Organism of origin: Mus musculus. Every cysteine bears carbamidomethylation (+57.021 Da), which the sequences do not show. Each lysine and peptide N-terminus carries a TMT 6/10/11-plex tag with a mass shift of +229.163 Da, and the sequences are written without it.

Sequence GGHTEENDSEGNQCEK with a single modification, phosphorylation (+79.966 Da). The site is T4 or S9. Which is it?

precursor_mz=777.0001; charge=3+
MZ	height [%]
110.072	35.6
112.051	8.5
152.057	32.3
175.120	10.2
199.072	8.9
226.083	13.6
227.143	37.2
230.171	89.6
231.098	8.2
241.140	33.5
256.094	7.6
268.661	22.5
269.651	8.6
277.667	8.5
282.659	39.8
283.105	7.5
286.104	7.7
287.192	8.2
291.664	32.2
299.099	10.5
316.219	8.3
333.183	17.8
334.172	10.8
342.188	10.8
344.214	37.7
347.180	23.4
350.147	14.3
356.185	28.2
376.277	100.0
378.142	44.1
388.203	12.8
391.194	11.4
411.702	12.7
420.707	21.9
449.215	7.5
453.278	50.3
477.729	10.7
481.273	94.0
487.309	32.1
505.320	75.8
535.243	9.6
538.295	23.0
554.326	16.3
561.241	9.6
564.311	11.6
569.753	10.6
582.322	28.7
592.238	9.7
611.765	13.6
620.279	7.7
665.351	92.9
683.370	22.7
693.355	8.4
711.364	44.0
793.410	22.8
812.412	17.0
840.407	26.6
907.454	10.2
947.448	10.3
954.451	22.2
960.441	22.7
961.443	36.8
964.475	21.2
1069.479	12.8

Agreement with b4 2+ at 291.664, b4 at 582.322 and b5 at 711.364 is found for S9 but not for T4. Result: site S9, GGHTEENDS(+79.97)EGNQCEK.

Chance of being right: 99%
Interpreted peaks: 110.072 immonium H | 230.171 tag ion | 231.098 internal TE | 241.140 b3 2+ | 282.659 b4-H2O 2+ | 287.192 b1 | 291.664 b4 2+ | 316.219 a2 | 333.183 y3 2+ | 344.214 b2 | 347.180 b5-H2O 2+ | 356.185 b5 2+ | 376.277 y1 | 388.203 y4-H2O 2+ | 411.702 b6-H2O 2+ | 420.707 b6 2+ | 453.278 a3 | 477.729 b7 2+ | 481.273 b3 | 487.309 y2-H2O | 505.320 y2 | 535.243 b8 2+ | 554.326 a4 | 564.311 b4-H2O | 569.753 b9-H3PO4 2+ | 582.322 b4 | 665.351 y3 | 683.370 a5 | 693.355 b5-H2O | 711.364 b5 | 793.410 y4 | 812.412 a6 | 840.407 b6 | 907.454 y5 | 947.448 y6-NH3 | 954.451 b7 | 964.475 y6 | 1069.479 b8